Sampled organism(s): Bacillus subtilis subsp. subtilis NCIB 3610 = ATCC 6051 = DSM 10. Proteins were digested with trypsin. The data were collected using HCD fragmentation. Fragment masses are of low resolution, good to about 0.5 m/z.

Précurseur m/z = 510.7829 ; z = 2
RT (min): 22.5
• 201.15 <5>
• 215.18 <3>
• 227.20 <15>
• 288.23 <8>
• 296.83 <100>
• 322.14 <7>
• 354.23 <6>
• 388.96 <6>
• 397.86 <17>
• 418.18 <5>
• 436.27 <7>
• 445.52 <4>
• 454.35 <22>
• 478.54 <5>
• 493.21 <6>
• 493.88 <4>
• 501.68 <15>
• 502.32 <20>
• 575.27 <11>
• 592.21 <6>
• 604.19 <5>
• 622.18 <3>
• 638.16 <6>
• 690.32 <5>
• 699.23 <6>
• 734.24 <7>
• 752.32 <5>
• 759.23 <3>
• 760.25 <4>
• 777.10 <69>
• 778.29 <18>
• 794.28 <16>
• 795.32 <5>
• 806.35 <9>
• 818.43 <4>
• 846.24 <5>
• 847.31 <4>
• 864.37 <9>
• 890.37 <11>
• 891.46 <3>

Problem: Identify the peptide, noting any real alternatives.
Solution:
1. LISDNRFR (99%)

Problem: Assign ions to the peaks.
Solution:
y2: 322.14
y4: 592.21
y4^2: 296.83
y5^2: 354.23
y6: 794.28
y6^2: 397.86
y7^2: 454.35
b2: 227.20
b6: 699.23
b7: 846.24
y4-17: 575.27
y5-17: 690.32
y7-17: 890.37
a7: 818.43
precursor-18^2: 501.68
y6 iso1: 795.32
y7-17 iso1: 891.46

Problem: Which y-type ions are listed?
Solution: y2, y4, y5, y6 and y7.

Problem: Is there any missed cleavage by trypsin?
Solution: Number missed: 1, directly after R6.

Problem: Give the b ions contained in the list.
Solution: b2, b6 and b7.

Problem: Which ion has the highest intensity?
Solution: The identity of the m/z 296.83 peak is y4^2: the last 4 residues (NRFR), charge 2+.